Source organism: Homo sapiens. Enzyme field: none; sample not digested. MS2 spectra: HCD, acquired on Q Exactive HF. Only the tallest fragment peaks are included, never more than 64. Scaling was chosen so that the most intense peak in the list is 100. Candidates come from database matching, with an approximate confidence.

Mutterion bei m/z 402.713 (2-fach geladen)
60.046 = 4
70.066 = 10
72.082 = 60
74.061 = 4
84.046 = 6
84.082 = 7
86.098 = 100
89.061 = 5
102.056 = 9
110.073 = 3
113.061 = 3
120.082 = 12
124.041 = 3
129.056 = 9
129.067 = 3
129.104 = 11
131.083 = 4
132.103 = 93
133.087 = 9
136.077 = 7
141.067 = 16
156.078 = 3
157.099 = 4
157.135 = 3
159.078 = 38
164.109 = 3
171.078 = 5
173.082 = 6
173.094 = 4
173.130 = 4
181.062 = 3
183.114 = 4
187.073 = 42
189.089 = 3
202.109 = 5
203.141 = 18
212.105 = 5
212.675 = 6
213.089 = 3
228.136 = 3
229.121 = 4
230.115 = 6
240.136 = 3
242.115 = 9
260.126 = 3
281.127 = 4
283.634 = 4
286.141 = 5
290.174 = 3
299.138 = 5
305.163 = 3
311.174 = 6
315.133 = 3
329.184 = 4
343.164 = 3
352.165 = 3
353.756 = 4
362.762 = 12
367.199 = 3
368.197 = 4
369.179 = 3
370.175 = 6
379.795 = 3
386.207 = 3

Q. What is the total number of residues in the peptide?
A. 9 residues in total.

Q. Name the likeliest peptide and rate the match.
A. GEVGATSAL
Conf.: good, 90%
Could also be: QTVGESAL [speculative, 5%]
More than one peptide fits the precursor and some of the fragments.

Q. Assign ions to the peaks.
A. immonium S 60.046, immonium V 72.082, immonium T 74.061, immonium E-H2O 84.046, immonium L/I 86.098, immonium E 102.056, int(GA) 129.067, int(VG-CO) 129.104, y1 132.103, int(VG) 157.099, a2 159.078, int(TS-H2O) 171.078, int(AT) 173.094, b2 187.073, int(TS) 189.089, y2 203.141, int(GAT-H2O) 212.105, int(VGA) 228.136, int(EV) 229.121, int(GAT) 230.115, int(ATS-H2O) 242.115, int(ATS) 260.126, b3 286.141, y3 290.174, int(VGAT) 329.184, b4 343.164